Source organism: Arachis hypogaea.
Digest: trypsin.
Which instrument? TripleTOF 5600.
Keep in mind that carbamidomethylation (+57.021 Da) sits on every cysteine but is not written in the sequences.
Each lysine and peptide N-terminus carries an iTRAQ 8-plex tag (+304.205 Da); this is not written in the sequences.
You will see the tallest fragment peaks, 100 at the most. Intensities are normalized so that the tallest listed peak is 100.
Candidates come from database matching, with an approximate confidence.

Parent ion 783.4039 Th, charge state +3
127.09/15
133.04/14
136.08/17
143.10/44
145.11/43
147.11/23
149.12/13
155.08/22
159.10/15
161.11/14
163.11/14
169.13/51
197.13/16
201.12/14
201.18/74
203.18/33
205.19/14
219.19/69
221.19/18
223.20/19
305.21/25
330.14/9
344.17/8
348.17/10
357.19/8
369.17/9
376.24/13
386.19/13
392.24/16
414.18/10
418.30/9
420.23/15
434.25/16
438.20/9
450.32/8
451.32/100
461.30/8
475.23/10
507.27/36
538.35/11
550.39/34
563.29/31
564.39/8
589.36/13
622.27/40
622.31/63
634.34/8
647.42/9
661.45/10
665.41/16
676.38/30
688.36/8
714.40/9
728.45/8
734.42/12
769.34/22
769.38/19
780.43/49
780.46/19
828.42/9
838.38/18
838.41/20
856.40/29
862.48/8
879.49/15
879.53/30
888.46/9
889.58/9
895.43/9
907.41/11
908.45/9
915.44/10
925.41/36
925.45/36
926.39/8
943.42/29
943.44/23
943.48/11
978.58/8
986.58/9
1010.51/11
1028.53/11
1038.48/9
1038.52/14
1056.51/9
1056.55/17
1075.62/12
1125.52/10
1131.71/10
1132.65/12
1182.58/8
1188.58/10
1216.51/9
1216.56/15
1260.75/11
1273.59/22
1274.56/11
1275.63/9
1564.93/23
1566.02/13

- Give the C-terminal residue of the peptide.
  Residue: lysine (K).

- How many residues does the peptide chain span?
  Residues: 16.

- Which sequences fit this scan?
  SDDFSSLCGPVVDDVK (confident, 99%)

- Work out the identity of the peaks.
  451.32 [y(1)+], 622.31 [b(3)+], 780.43 [y(4)+], 507.27 [b(2)+], 925.41 [b(6)-H2O+], 550.39 [y(2)+], 943.42 [b(6)+], 856.40 [b(5)+], 305.21 [whole tag], 1273.59 [b(9)+], 769.38 [b(4)+], 838.38 [b(5)-H2O+], 665.41 [y(3)+], 392.24 [b(1)+], 1216.56 [b(8)+], 133.04 [Imm-C(cam)], 1038.52 [b(7)-H2O+], 1075.62 [y(7)+], 1132.65 [y(8)+], 414.18 [internal CGPV], 915.44 [a(6)+], 1056.51 [b(7)+], 1275.63 [y(9)-NH3+], 978.58 [y(6)+], 862.48 [y(5)-NH3+]

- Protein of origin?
  DUF642 domain-containing protein (Ahy_A06g030368, A0A445CVZ8), residues 344 to 359; it is shared, with other genes numbering 1.